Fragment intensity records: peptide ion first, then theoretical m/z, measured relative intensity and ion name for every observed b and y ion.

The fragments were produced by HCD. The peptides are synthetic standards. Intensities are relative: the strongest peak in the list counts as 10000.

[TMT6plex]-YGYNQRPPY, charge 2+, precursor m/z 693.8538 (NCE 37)
182.081 (200)(y1)  279.134 (6299)(y2)
376.187 (10000)(y3)  393.234 (2300)(b1)
450.255 (2500)(b2)  506.264 (5098)(b6^2)
532.288 (900)(y4)  554.790 (500)(b7^2)
603.317 (100)(b8^2)  613.318 (2800)(b3)
660.346 (400)(y5)  727.361 (2900)(b4)
774.389 (600)(y6)  855.420 (2500)(b5)
937.453 (500)(y7)  994.474 (5200)(y8)
1011.521 (600)(b6)

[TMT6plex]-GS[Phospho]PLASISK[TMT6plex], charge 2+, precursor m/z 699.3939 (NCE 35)
287.192 (2400)(b1)  376.276 (2800)(y1)
454.190 (4099)(b2)  463.308 (3799)(y2)
576.392 (1600)(y3)  663.424 (3401)(y4)
664.327 (700)(b4)  734.461 (2500)(y5)
847.545 (400)(y6)  944.598 (10000)(y7)

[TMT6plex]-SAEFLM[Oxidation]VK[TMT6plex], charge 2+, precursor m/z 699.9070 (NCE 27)
317.202 (5498)(b1)  376.276 (10000)(y1)
388.239 (4600)(b2)  475.344 (3701)(y2)
517.282 (6602)(b3)  622.380 (2000)(y3)
664.350 (3999)(b4)  735.464 (1200)(y4)
777.434 (3201)(b5)  882.532 (1200)(y5)
924.470 (1000)(b6)  1011.575 (400)(y6)
1023.538 (800)(b7)  1082.612 (500)(y7)

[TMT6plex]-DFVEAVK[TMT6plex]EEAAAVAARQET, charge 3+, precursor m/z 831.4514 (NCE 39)
120.066 (600)(y1)  345.197 (10000)(b1)
377.167 (500)(y3)  492.266 (7002)(b2)
533.268 (1100)(y4)  591.334 (4399)(b3)
604.305 (900)(y5)  624.374 (4600)(b7^2)
675.342 (1700)(y6)  688.895 (3301)(b8^2)
720.377 (6802)(b4)  753.416 (5898)(b9^2)
774.410 (1899)(y7)  788.935 (6201)(b10^2)
791.414 (6001)(b5)  801.936 (1801)(y13^2)
824.453 (7700)(b11^2)  845.448 (2100)(y8)
851.470 (1500)(y14^2)  859.972 (9502)(b12^2)
886.989 (3000)(y15^2)  890.482 (2900)(b6)
909.506 (3601)(b13^2)  916.485 (2100)(y9)
945.025 (2300)(b14^2)  951.510 (2300)(y16^2)
980.543 (700)(b15^2)  987.522 (4199)(y10)
1001.044 (1000)(y17^2)  1074.578 (2100)(y18^2)
1116.564 (2600)(y11)  1245.607 (2600)(y12)
1602.865 (500)(y13)

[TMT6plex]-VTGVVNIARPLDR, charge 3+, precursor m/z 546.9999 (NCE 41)
175.119 (10000)(y1)  250.645 (366)(y4^2)
290.146 (366)(y2)  328.696 (122)(y5^2)
329.239 (1464)(b1)  364.214 (244)(y6^2)
403.230 (122)(y3)  420.756 (244)(y7^2)
430.286 (366)(b2)  477.778 (244)(y8^2)
487.308 (2927)(b3)  500.283 (2805)(y4)
527.312 (366)(y9^2)  570.359 (610)(b9^2)
586.376 (3901)(b4)  605.357 (366)(y11^2)
655.881 (1097)(y12^2)  656.384 (975)(y5)
675.427 (122)(b11^2)  685.445 (1219)(b5)
732.940 (1586)(b12^2)  799.488 (1219)(b6)
912.572 (122)(b7)

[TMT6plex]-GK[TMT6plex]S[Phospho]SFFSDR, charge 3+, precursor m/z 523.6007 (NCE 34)
175.119 (10000)(y1)  287.192 (200)(b1)
290.146 (300)(y2)  322.728 (1000)(b2^2)
377.178 (500)(y3)  406.228 (500)(b3^2)
596.812 (300)(b6^2)  671.315 (700)(y5)
697.841 (1000)(b8^2)  758.347 (1100)(y6)